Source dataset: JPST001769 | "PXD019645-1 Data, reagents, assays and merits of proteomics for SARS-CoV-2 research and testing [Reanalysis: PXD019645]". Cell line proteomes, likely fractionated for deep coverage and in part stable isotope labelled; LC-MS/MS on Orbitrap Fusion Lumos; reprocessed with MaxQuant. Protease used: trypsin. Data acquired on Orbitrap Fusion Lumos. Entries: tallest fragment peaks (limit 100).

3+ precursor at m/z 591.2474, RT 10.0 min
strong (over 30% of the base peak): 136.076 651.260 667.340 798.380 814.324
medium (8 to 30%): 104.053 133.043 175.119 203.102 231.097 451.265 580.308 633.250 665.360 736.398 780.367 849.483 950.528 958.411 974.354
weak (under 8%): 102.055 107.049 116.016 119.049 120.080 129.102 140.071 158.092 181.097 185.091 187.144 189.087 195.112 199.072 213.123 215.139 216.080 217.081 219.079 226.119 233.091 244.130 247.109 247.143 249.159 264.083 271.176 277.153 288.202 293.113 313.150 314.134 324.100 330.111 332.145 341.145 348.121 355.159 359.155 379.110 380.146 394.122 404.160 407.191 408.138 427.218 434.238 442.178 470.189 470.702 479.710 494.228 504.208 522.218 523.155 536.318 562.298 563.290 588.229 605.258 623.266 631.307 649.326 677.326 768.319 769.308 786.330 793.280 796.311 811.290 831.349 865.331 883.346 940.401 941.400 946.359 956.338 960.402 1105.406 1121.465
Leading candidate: KDDYEYC[+57.0215]MSEYLR
Est. probability: 99%
Calculated monoisotopic mass: 1770.7229 Da
Explained intensity: 75%
Backbone bonds with an ion: 11 of 12
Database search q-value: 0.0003
Precursor neutral mass: 1770.720 Da
Ions assigned:
E immonium: 102.055
M immonium: 104.053
C(cam) immonium: 133.043
Y immonium: 136.076
y1-NH3: 158.092
y1: 175.119
SE-CO internal: 189.087
SE-H2O internal: 199.072
SE internal: 217.081
MS internal: 219.079
b2-H2O: 226.119
b2: 244.130
YL-CO internal: 249.159
y2-NH3: 271.176
YL internal: 277.153
y2: 288.202
YE internal: 293.113
YC[+57.0215] internal: 324.100
MSE-H2O internal: 330.111
b3-H2O: 341.145
MSE internal: 348.121
b3: 359.155
C[+57.0215]MS internal: 379.110
SEY internal: 380.146
DDY internal: 394.122
DYE internal: 408.138
y3-NH3: 434.238
y3: 451.265
y7-H2O²⁺: 470.702
y7²⁺: 479.710
b4-H2O: 504.208
b4: 522.218
y4-H2O: 562.298
y4: 580.308
a5: 623.266
b5-H2O: 633.250
y5-H2O: 649.326
b5: 651.260
y5: 667.340
y6-H2O: 780.367
a6: 786.330
b6-H2O: 796.311
y6: 798.380
b6: 814.324
y7-H2O: 940.401
y7-H2O iso1: 941.400
a7: 946.359
b7-H2O: 956.338
y7: 958.411
b7: 974.354
y8: 1121.465